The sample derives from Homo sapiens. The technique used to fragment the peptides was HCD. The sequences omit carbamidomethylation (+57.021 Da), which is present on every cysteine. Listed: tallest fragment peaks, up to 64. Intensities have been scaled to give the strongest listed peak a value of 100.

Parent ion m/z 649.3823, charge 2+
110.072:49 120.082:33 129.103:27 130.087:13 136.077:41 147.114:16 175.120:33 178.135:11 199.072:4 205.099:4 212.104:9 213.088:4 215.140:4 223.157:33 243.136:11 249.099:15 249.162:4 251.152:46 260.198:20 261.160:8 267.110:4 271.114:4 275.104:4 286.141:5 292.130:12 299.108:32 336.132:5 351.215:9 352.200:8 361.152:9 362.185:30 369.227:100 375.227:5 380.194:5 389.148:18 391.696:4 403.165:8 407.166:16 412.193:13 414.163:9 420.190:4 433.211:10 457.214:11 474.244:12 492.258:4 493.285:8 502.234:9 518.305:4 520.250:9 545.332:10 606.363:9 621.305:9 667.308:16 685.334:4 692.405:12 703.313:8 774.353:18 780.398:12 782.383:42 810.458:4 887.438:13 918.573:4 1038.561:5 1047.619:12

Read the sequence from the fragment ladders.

The neutral mass is 1296.750 Da for the 2+ precursor at m/z 649.3823.

y ladder from the C-terminus, baseline water + proton = 19.018:
y1 147.114: +128.096 = K
y2 260.198: +113.084 = L/I
y3 375.227: +115.029 = D
y5 545.332: +170.105 = a gap that could be A + V, or G + L/I
y6 692.405: +147.073 = F
y8 918.573: +226.168 = tentatively L/I + L/I
y9 1047.619: +129.046 = E
Last y -> MH+ (whole peptide): 250.14 = a gap that could be H + L/I

Here is the b series, read from the N-terminus and starting from a proton (1.007):
b2 251.152: +250.145 = a gap that could be H + L/I
b3 380.194: +129.042 = E
b4 493.285: +113.091 = L/I
b5 606.363: +113.078 = L/I
b7 810.458: +204.095 = a gap that could be F + G
b9 1038.561: +228.103 = a gap that could be D + L/I, or E + V, or M + P, or N + N
From the last b ion up to MH+ less water: 241.19 = a gap that could be K + L/I

From b 810.458, y 545.332 and the neutral mass: 57.03 = G
From b 810.458, y 375.227 and the neutral mass: 113.08 = L/I

Partial sequence: [gap 250.145]ELLFGLDLK. Leu and Ile weigh the same, so both are written L.

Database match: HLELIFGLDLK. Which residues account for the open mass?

Gap 250.145 -> HL (250.143)
The whole peptide comes to 1296.744 Da, against 1296.750 measured.

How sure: high, 99%
Annotation:
110.072	imm. H
120.082	imm. F
129.103	y1-H2O
130.087	y1-NH3
147.114	y1
223.157	a2
251.152	b2
260.198	y2
286.141	internal GLD
352.200	a3
362.185	b3-H2O
375.227	y3
380.194	b3
433.211	internal FGLD
493.285	b4
545.332	y5
606.363	b5
692.405	y6
810.458	b7
918.573	y8
1038.561	b9
1047.619	y9